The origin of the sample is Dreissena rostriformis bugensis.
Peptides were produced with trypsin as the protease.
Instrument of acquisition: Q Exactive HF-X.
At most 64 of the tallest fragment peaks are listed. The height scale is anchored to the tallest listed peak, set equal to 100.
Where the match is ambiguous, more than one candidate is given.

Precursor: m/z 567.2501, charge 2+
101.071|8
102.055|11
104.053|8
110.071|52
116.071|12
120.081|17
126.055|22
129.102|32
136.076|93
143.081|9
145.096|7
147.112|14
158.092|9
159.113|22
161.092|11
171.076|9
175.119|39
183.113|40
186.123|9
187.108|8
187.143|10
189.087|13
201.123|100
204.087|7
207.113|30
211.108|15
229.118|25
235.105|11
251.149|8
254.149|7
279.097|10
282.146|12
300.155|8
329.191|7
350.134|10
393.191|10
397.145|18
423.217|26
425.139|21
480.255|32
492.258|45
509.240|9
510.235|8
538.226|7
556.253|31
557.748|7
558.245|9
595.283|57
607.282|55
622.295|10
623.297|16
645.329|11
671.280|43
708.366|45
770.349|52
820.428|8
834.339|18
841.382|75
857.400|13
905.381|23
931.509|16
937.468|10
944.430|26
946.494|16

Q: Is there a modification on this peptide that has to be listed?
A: Yes. The peptide carries the following: oxidation on M8.

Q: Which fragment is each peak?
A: y1 (175.119), y3 (393.191), y4 (556.253), y5 (671.280), y6 (834.339), y7 (905.381), b2 (229.118), b3 (300.155), y1-NH3 (158.092), y3-CH4SO (329.191), y4-CH4SO (492.258), y5-CH4SO (607.282), y6-CH4SO (770.349), y7-CH4SO (841.382), b2-H2O (211.108), b3-H2O (282.146), a1 (102.055), a2 (201.123), prec-H2O^2 (558.245), AYD internal (350.134), imm M (104.053), imm Y (136.076)

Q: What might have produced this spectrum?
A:
  EVAYDYAM[Oxidation]R, high

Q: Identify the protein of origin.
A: alpha-mannosidase (DPMN_035724, A0A9D4M9P2, Dreissena polymorpha), residues 748 to 756.

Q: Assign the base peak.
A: The annotation at m/z 201.123 is a2, which stands for the first 2 residues (EV), charge 1+, minus CO.

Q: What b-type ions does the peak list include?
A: b2 and b3.